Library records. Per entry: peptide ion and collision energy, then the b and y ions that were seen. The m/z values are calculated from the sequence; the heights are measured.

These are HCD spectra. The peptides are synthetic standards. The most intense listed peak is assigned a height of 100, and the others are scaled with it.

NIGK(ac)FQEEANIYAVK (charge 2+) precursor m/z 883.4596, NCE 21
(1311.658,100) <y11>; (769.896,93) <y13(2+)>; (455.261,56) <b4>; (1164.589,55) <y10>; (1538.785,45) <y13>
(228.134,44) <b2>; (1036.531,44) <y9>; (480.282,43) <y4>; (907.488,31) <y8>; (826.438,30) <y14(2+)>
(317.218,28) <y3>; (602.330,26) <b5>; (1286.638,24) <b11>; (730.388,20) <b6>; (707.409,19) <y6>
(778.446,19) <y7>; (147.113,17) <y1>; (741.385,17) <y12(2+)>; (760.873,17) <b13(2+)>; (246.181,15) <y2>
(1059.510,13) <b9>; (988.473,11) <b8>; (725.354,10) <b12(2+)>; (859.431,10) <b7>; (643.822,8) <b11(2+)>
(1173.553,8) <b10>; (1449.701,8) <b12>; (1481.763,8) <y12>; (1619.806,8) <b14>; (593.366,7) <y5>
(1520.738,7) <b13>; (285.156,3) <b3>; (656.333,3) <y11(2+)>; (810.407,3) <b14(2+)>

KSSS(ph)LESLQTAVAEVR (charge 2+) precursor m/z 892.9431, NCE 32
(1073.595,100) <y10>; (1202.638,63) <y11>; (873.479,59) <y8>; (274.187,43) <y2>; (986.563,40) <y9>
(745.420,39) <y7>; (474.267,29) <y4>; (175.119,28) <y1>; (573.336,25) <y5>; (644.373,22) <y6>
(1315.722,21) <y12>; (216.134,12) <b2>; (403.230,12) <y3>; (712.291,10) <b6>

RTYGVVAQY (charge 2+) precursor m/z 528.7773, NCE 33
(676.378,100) <b6>; (577.309,74) <b5>; (747.415,62) <b7>; (875.473,39) <b8>; (182.081,31) <y1>
(310.140,9) <y2>; (478.241,8) <b4>; (338.692,6) <b6(2+)>; (374.211,3) <b7(2+)>; (289.158,2) <b5(2+)>
(381.177,2) <y3>; (421.219,1) <b3>

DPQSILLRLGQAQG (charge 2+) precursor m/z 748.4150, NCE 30
(955.568,100) <y9>; (1155.684,65) <y11>; (842.484,57) <y8>; (729.400,45) <y7>; (428.178,37) <b4>
(1068.652,32) <y10>; (341.146,22) <b3>; (654.346,22) <b6>; (923.531,20) <b8>; (204.098,17) <y2>
(1221.695,16) <b11>; (213.087,15) <b2>; (275.135,14) <y3>; (541.262,14) <b5>; (1292.732,14) <b12>
(1036.615,13) <b9>; (1283.743,12) <y12>; (767.430,11) <b7>; (573.299,9) <y6>; (1093.636,8) <b10>
(646.870,7) <b12(2+)>; (611.351,6) <b11(2+)>; (690.902,6) <y13(2+)>; (460.215,4) <y5>; (403.194,2) <y4>